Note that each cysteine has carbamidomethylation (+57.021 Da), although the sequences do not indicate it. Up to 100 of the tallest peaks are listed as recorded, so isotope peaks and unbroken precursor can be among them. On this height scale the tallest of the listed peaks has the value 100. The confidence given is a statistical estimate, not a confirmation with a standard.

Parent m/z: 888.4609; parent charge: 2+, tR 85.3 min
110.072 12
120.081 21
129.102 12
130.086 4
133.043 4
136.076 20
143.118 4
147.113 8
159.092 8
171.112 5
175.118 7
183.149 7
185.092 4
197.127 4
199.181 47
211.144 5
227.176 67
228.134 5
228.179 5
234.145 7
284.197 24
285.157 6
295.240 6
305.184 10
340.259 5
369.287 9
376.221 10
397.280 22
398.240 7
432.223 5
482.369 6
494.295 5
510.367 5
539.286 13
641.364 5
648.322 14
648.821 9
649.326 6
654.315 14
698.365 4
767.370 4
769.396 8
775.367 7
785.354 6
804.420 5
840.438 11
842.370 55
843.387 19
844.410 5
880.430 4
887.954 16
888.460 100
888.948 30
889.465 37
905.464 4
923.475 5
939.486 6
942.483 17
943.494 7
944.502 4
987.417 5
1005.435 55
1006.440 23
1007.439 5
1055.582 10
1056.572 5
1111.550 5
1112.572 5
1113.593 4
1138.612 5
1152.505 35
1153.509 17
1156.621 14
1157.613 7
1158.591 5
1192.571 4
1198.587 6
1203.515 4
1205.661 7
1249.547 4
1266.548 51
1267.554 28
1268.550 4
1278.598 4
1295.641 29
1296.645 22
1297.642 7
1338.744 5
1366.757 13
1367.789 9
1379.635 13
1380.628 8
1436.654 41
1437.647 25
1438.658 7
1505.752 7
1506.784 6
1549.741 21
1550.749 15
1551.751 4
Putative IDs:
  ILLGLNFYGMDYAASK [0.99]
Elemental formula: C83H126N18O23S
Theoretical neutral mass: 1774.8964 Da
Mass error: +6.1 ppm
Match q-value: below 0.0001
Species: Mus musculus
Fragment assignments: [(120.081, "imm F"), (129.102, "y1-H2O+"), (130.086, "y1-NH3+"), (136.076, "imm Y"), (143.118, "int(LG-CO)"), (147.113, "y1+"), (171.112, "int(LG)"), (199.181, "a2+"), (227.176, "b2+"), (228.134, "int(LN)"), (228.179, "b2+ 13C"), (234.145, "y2+"), (284.197, "int(LLG)"), (285.157, "int(GLN)"), (305.184, "y3+"), (340.259, "b3+"), (369.287, "a4+"), (376.221, "y4+"), (397.280, "b4+"), (398.240, "int(LGLN)"), (432.223, "int(GLNF)"), (482.369, "a5+"), (510.367, "b5+"), (539.286, "y5+"), (654.315, "y6+"), (775.367, "y14++"), (785.354, "y7+"), (842.370, "y8+"), (888.460, "precursor++"), (987.417, "y9-H2O+"), (1005.435, "y9+"), (1006.440, "y9+ 13C"), (1007.439, "y9+ 13C2"), (1152.505, "y10+"), (1153.509, "y10+ 13C"), (1266.548, "y11+"), (1267.554, "y11+ 13C"), (1268.550, "y11+ 13C2"), (1379.635, "y12+"), (1380.628, "y12+ 13C"), (1436.654, "y13+"), (1437.647, "y13+ 13C"), (1438.658, "y13+ 13C2"), (1549.741, "y14+"), (1550.749, "y14+ 13C"), (1551.751, "y14+ 13C2")]

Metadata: Material from Mus musculus was analysed. Sample details: material: primary myoblasts; genotype: floxed control (Tnf flox); time: 2 days differentiation; extract: nuclear protein fraction. Proteins were proteolysed with trypsin. These are HCD spectra acquired on Orbitrap Exploris 480.